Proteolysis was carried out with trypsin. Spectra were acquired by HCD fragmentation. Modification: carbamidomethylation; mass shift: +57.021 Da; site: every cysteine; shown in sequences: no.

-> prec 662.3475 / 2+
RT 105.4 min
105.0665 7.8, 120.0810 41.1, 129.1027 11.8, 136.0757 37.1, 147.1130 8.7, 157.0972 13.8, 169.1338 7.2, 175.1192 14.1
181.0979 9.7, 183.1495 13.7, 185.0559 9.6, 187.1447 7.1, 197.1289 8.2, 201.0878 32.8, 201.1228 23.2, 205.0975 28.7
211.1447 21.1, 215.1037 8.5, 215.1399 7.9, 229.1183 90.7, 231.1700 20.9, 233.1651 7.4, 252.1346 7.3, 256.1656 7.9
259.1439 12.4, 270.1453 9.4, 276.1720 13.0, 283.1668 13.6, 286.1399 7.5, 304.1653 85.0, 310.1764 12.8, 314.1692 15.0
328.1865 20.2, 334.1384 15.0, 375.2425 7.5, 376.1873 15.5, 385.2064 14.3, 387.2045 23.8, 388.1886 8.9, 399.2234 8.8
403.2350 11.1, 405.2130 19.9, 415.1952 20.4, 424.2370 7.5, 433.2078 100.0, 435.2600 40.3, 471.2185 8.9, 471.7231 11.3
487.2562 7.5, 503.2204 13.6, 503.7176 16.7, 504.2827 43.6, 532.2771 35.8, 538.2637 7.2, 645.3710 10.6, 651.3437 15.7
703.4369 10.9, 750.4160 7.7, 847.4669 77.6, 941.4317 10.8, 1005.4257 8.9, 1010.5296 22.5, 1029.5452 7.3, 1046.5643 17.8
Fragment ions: 175.1192 is y1, 538.2637 is y4, 651.3437 is y5, 750.4160 is y6, 847.4669 is y7, 424.2370 is y7++, 1010.5296 is y8, 201.0878 is b2, 314.1692 is b3, 120.0810 is immonium F, 136.0757 is immonium Y
Ranked matches:
  EAIYPVLSEFR - 0.99
PTMs: none
Elemental formula: C62H94N14O18
Theoretical neutral mass: 1322.6871 Da
Cleavages seen: 7 of 10
Neutral mass: 1322.680 Da